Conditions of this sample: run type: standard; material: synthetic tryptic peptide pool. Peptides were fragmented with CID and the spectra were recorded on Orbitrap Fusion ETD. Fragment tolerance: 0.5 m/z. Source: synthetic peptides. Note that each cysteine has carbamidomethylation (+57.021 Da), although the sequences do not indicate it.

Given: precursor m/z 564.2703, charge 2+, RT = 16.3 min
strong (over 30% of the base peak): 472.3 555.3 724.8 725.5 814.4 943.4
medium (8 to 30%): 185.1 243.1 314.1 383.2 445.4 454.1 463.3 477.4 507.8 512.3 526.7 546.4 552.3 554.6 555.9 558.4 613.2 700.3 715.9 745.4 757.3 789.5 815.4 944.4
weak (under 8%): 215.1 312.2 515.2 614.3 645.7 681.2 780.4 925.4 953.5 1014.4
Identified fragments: 185.1 -> b2; 312.2 -> y3; 314.1 -> b3; 383.2 -> y4; 463.3 -> y10-H2O²⁺; 472.3 -> y10²⁺; 477.4 -> b10²⁺; 507.8 -> y11²⁺; 512.3 -> y5; 515.2 -> b6; 526.7 -> b11²⁺; 555.3 -> p-H2O²⁺; 613.2 -> y6; 614.3 -> y6 isotope; 700.3 -> y7; 745.4 -> b8; 757.3 -> y8; 814.4 -> y9; 815.4 -> y9 isotope; 943.4 -> y10; 944.4 -> y10 isotope; 953.5 -> b10; 1014.4 -> y11
Peptide candidates:
  LAEGGSTEAHVG - 0.99
Chemical formula: C46H74N14O19
Theoretical neutral mass: 1126.5255 Da
Bonds covered: 11 of 11
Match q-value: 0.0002
Specificity: one end was not made by the enzyme
Order taken from the database: none